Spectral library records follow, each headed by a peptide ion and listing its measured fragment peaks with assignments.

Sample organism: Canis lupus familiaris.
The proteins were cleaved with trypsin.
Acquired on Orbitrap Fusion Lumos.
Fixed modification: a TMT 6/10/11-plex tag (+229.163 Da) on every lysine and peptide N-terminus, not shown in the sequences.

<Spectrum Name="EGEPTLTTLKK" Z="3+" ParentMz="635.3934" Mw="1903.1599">
<x>173.149 175.119 186.153 230.171 244.150 248.181 323.235 331.219 344.214 359.214 376.277 387.757 416.236 445.270 474.338 490.255 517.284 523.348 524.862 545.280 572.327 581.407 589.325 609.851 646.346 667.365 681.417 687.355 733.537 743.381 747.399 780.487 781.424 788.404 809.426 838.440 846.624 856.467 865.019 866.951 875.961 889.535 911.526 947.670 1004.566 1016.518 1040.576 1048.721 1112.613 1114.622 1131.549 1204.792 1359.906 1528.913 1545.972 1593.951 1595.942 1675.016 1705.032 1732.046 1746.054 1749.062 1860.152 1886.171</x>
<relInt>8 17 10 100 13 17 9 16 10 34 37 22 10 31 11 13 18 7 15 63 16 7 8 20 6 18 20 28 13 19 8 10 6 12 9 8 8 12 8 10 17 6 10 10 7 13 9 18 15 28 8 13 78 10 16 10 19 20 9 17 23 99 18 15</relInt>
<label>"" "" "" "tag ion" "" "" "" "a1" "" "b1" "y1" "" "b2" "" "y4++" "" "a3" "" "y5++" "b3" "" "y6++" "" "" "" "" "" "" "y2" "b5" "" "" "" "" "" "" "y3" "b6" "" "" "" "" "" "y4" "" "" "" "y5" "" "" "" "" "y8" "b10" "y10" "" "" "" "" "" "" "" "" ""</label>
</Spectrum>
Est. probability: 99%

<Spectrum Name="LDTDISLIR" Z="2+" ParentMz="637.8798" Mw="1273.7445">
<x>158.092 173.150 175.119 178.294 185.092 199.181 201.123 229.117 230.170 235.500 245.124 248.180 271.176 273.212 288.203 315.259 343.254 345.198 366.250 375.235 376.275 399.712 430.288 456.253 458.281 473.331 489.361 490.260 534.312 559.042 571.365 583.342 595.345 601.404 615.866 628.875 654.407 669.372 672.415 674.357 682.411 692.601 699.501 704.395 716.429 785.504 787.440 798.415 817.479 840.536 856.463 874.474 883.413 900.525 930.563 932.505 969.548 987.558 1045.588 1099.597 1100.622 1102.617 1112.967 1116.629</x>
<relInt>16 7 91 7 7 8 8 7 66 7 24 10 16 10 10 9 19 35 7 91 28 7 14 7 63 12 9 7 7 7 28 14 8 85 9 22 14 7 32 100 21 7 7 15 8 8 24 11 52 7 33 51 7 92 27 31 16 29 18 9 11 17 7 43</relInt>
<label>"y1-NH3" "" "y1" "" "" "" "internal IS" "internal DI" "tag ion" "" "" "" "y2-NH3" "" "y2" "a1" "b1" "" "" "" "" "" "a2" "" "b2" "" "" "" "" "" "" "" "" "y5" "" "precursor-H2O++" "" "" "" "b4" "" "" "" "" "y6" "" "b5" "" "y7" "" "b6-H2O" "b6" "" "" "" "y8" "b7-H2O" "b7" "" "" "" "" "" ""</label>
</Spectrum>
Est. probability: 99%

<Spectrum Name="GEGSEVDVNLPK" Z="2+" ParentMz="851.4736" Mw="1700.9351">
<x>104.319 108.855 112.406 112.682 116.012 117.388 122.600 147.957 147.967 147.977 147.986 147.996 156.761 166.112 171.910 186.153 230.158 230.170 287.192 376.276 388.241 404.225 416.233 428.147 451.855 473.254 473.329 528.409 546.271 560.289 586.414 596.397 634.915 638.812 661.337 689.331 788.399 799.523 843.460 855.255 866.393 903.425 957.495 1002.497 1116.538 1202.633 1229.629 1230.624 1544.799 1545.781 1547.818</x>
<relInt>3 4 4 4 4 4 4 7 17 21 13 9 5 5 5 6 5 63 6 20 10 7 19 7 6 9 100 6 10 9 10 6 6 6 16 25 17 11 9 6 8 75 7 12 35 10 7 27 13 9 12</relInt>
<label>"" "" "" "" "" "" "" "" "" "" "" "" "" "" "" "" "" "tag ion" "b1" "y1" "a2" "" "b2" "" "" "b3" "y2" "" "" "b4" "y3" "" "" "" "a5" "b5" "b6" "y5" "" "" "" "b7" "" "b8" "b9" "" "b10" "" "" "" ""</label>
</Spectrum>
Est. probability: 99%

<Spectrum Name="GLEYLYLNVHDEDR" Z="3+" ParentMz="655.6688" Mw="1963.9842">
<x>100.470 101.567 101.593 105.055 110.072 114.242 120.081 134.035 136.075 147.937 147.955 147.964 147.975 147.984 147.993 160.146 160.852 163.453 163.675 175.119 179.750 221.909 230.170 237.134 248.180 249.160 253.095 287.192 290.145 290.238 376.276 400.275 419.189 493.829 497.162 501.324 529.319 531.348 534.216 559.559 578.642 664.386 671.274 692.383 770.346 775.721 777.471 805.466 833.205 884.387 940.534 963.698 968.531 997.470 1081.615 1160.535 1195.651 1286.249 1306.037 1310.780</x>
<relInt>3 3 3 3 17 3 4 4 74 4 8 11 20 10 6 4 3 4 4 29 5 5 33 5 8 10 8 6 10 6 17 12 24 5 6 7 56 13 21 5 5 18 51 100 13 5 16 83 5 23 7 6 33 15 6 11 5 6 5 30</relInt>
<label>"" "" "" "" "H immonium" "" "" "" "Y immonium" "" "" "" "" "" "" "" "" "" "" "y1" "" "" "tag ion" "internal VH" "" "" "internal HD" "b1" "y2" "" "" "b2" "y3" "" "internal HDED" "a3" "b3" "" "y4" "" "" "a4" "y5" "b4" "y6" "" "a5" "b5" "" "y7" "a6" "" "b6" "y8" "b7" "y9" "b8" "" "" ""</label>
</Spectrum>
Est. probability: 99%